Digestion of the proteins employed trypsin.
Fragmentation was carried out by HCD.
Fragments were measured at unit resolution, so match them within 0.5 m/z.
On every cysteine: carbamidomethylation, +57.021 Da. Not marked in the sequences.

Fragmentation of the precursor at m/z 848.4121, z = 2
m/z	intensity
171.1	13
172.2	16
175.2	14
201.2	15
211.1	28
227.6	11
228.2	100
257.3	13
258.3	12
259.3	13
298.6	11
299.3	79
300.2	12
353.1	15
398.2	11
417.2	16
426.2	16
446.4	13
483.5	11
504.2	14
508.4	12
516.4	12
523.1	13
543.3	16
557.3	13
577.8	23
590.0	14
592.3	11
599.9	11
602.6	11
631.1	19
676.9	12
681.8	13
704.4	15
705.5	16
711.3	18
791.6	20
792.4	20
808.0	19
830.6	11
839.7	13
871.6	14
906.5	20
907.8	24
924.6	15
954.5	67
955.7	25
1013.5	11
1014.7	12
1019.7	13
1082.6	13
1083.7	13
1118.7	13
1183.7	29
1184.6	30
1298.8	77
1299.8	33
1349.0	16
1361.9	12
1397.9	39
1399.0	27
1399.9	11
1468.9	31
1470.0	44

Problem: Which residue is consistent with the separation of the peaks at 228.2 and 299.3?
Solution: Gap 71.1: alanine (A), residue mass 71.0.

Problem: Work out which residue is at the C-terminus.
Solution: Arginine, R.

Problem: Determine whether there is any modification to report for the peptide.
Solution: None.

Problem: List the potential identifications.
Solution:
- VQAVDTQYSEETGLR (prob. 0.99)

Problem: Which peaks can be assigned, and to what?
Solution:
175.2 y1
446.4 y4
704.4 y6
791.6 y7
954.5 y8
1082.6 y9
1183.7 y10
592.3 y10^2+
1298.8 y11
1397.9 y12
1468.9 y13
228.2 b2
299.3 b3
398.2 b4
557.3 y5-18
211.1 b2-17
839.7 precursor-18^2+
955.7 y8 iso1
1299.8 y11 iso1
1399.0 y12 iso1

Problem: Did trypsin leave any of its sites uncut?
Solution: Missed cleavages: none.